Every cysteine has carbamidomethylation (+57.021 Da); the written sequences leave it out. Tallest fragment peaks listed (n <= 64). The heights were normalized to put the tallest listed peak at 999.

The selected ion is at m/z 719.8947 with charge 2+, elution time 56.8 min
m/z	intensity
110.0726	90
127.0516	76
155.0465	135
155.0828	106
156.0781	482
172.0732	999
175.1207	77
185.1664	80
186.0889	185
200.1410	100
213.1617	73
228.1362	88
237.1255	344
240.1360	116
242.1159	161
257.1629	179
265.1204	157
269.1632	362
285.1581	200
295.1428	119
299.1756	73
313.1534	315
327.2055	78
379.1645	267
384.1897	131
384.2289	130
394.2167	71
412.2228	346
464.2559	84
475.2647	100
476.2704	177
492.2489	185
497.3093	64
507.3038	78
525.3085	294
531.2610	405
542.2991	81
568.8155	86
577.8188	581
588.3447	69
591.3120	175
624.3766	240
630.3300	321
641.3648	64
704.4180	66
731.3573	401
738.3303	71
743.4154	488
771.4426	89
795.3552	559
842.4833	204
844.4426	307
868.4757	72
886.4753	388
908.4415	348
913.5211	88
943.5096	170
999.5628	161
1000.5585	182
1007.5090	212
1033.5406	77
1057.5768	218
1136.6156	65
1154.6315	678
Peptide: GNIPGSAVLVFDIH
ID confidence: confident
Lower-ranked matches: nothing close
Mods: none
Chemical formula: C66H103N17O19
Precursor error: +9.2 ppm
Explained intensity: 56%
From protein: Peptidyl-prolyl cis-trans isomerase FKBP9 (FKBP9, O95302)
Organism: Homo sapiens
Peak assignments:
imm(H): 110.0726
b2-NH3: 155.0465
int PG: 155.0828
y1: 156.0781
b2: 172.0732
int VL-CO: 185.1664
int NI-CO: 200.1410
int VL: 213.1617
int NI: 228.1362
int PGS: 242.1159
a3: 257.1629
y2: 269.1632
b3: 285.1581
int PGSA: 313.1534
y3: 384.1897
int PGSAV: 412.2228
int PGSAVL: 525.3085
y4: 531.2610
y11-H2O 2+: 568.8155
y11 2+: 577.8188
y5: 630.3300
y6: 743.4154
y7: 842.4833
y8: 913.5211
y9: 1000.5585
y10: 1057.5768
y11-H2O: 1136.6156
y11: 1154.6315

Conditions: Source organism: Homo sapiens. The method of fragmentation was HCD.